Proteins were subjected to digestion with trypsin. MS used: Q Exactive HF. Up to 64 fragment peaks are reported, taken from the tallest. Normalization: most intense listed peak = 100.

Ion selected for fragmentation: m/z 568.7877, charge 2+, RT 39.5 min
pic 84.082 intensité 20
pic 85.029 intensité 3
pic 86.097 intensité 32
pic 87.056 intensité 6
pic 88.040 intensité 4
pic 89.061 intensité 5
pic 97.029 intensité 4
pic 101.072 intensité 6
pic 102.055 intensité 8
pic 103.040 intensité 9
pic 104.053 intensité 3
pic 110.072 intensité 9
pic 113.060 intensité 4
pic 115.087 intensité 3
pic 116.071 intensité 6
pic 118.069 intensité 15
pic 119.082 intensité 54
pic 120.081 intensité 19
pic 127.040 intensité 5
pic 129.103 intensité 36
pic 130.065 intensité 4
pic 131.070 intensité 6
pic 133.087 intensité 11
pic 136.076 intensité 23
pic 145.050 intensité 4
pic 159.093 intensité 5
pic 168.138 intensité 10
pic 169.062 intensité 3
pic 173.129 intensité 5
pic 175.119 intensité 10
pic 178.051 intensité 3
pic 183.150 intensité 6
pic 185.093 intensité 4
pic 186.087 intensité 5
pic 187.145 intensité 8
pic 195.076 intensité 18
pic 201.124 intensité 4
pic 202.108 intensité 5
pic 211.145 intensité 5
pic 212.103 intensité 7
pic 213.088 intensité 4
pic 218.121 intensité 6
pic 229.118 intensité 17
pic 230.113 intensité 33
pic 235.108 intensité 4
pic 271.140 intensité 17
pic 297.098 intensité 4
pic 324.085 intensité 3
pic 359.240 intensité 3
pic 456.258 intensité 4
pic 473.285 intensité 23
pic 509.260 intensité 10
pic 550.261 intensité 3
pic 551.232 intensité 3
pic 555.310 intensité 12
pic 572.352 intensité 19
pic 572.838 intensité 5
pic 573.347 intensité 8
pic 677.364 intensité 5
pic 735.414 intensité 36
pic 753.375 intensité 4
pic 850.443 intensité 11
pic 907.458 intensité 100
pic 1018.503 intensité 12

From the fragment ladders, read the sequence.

Precursor m/z 568.7877, charge 2+, neutral mass 1135.561 Da.

y series, read from the C-terminus, beginning at water plus a proton (19.018):
y1 175.119: +156.101 = R
y3 359.240: +184.121 = a gap that fits A + L/I (order open)
y4 473.285: +114.045 = N
y5 572.352: +99.067 = V
y6 735.414: +163.062 = Y
y7 850.443: +115.029 = D
y8 907.458: +57.015 = G
Difference between MH+ and the last y ion: 229.11 = a gap that fits Q + T (order open)

Combined: [229.11 Da]GDYVN[184.121 Da]R. These steps give only the mass of each gap.

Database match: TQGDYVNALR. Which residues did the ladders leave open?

TQ accounts for the 229.11 gap (calc. 229.106).
AL accounts for the 184.121 gap (calc. 184.121).
The peptide's calculated mass is 1135.562 Da.

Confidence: secure
Interpreted peaks: 907.458 -> y8; 735.414 -> y6; 230.113 -> b2; 86.097 -> imm(L/I); 473.285 -> y4; 136.076 -> imm(Y); 572.352 -> y5; 1018.503 -> y9-17; 850.443 -> y7; 509.260 -> y9-18^2; 175.119 -> y1; 212.103 -> b2-18; 101.072 -> imm(Q); 87.056 -> imm(N); 186.087 -> internal QG; 88.040 -> imm(D); 213.088 -> b2-17; 456.258 -> y4-17; 359.240 -> y3